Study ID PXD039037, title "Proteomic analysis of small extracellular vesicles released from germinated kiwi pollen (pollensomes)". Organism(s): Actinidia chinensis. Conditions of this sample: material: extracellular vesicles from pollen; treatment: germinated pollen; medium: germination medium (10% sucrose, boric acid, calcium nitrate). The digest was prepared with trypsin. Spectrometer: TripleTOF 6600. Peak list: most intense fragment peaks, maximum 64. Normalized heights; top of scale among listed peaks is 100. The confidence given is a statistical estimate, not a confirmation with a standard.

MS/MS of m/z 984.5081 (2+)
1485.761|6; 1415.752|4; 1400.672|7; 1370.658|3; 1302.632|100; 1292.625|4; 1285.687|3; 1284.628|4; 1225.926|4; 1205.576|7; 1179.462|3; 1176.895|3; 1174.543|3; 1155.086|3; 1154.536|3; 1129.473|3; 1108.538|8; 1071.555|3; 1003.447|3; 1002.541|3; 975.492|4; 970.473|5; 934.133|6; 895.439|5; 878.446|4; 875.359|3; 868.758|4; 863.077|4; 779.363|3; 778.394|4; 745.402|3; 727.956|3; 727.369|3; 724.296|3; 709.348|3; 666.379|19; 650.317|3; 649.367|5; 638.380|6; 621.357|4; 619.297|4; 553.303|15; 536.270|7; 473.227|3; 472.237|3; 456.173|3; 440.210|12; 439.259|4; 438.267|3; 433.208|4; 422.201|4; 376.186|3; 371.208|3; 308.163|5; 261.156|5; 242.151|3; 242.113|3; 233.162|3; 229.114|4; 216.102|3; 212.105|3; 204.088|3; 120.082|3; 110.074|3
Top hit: NPLDLLPPSTMILDDWK
Est. probability: 90%
Modified residues: none
Monoisotopic mass: 1967.0074 Da
Bonds covered: 6 of 16
Residues whose order the peaks leave open: N1-P2, L3-D4, S9-K17
Annotated peaks: 1302.632 is y11 | 666.379 is b6 | 553.303 is b5 | 440.210 is b4 | 1108.538 is y9 | 536.270 is b5-17 | 1205.576 is y10 | 308.163 is b3-17 | 649.367 is b6-17 | 1415.752 is y12 | 422.201 is b4-18 | 433.208 is int. STMI | 975.492 is precursor-18(2+) | 1284.628 is y11-18 | 212.105 is b2